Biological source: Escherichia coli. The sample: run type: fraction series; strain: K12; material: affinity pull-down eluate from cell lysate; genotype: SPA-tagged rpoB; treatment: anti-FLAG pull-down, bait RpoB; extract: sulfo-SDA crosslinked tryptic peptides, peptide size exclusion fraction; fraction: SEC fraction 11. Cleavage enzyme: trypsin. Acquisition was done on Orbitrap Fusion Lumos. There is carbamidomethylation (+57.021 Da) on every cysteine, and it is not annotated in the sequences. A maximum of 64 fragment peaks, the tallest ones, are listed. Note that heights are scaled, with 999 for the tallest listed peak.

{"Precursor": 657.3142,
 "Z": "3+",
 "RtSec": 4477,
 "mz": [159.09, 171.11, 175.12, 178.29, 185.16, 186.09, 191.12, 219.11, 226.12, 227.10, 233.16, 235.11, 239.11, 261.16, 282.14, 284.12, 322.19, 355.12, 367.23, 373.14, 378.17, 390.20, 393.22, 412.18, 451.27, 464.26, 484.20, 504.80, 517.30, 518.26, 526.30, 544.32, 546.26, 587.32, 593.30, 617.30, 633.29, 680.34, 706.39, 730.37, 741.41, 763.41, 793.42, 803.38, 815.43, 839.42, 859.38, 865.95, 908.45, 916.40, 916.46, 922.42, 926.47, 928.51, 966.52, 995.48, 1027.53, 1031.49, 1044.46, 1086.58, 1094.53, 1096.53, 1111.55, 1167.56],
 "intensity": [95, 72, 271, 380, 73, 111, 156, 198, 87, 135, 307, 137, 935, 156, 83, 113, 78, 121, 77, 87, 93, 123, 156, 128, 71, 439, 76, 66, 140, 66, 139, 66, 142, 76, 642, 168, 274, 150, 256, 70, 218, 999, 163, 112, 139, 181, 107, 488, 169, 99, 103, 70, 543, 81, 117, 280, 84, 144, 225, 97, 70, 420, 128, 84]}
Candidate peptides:
1. FIEQDPEGQYGLEAAFR [99%]
Formula: C89H128N22O29
Precursor mass error: -0.5 ppm
Bond coverage: 14 of 16
Observed mass: 1968.921 Da
Order not fixed by the main ion series: F1-I2, P6-E7
Peak labels: 171.11 int. GL; 175.12 y1; 186.09 int. GQ; 191.12 int. AF-CO; 219.11 int. AF; 227.10 int. PE; 233.16 a2; 261.16 b2; 284.12 int. PEG; 322.19 y2; 355.12 int. EQD-H2O; 373.14 int. EQD; 390.20 b3; 393.22 y3; 412.18 int. PEGQ; 464.26 y4; 518.26 b4; 593.30 y5; 633.29 b5; 706.39 y6; 763.41 y7; 859.38 b7; 916.40 b8; 926.47 y8; 1044.46 b9; 1094.53 y10-NH3; 1111.55 y10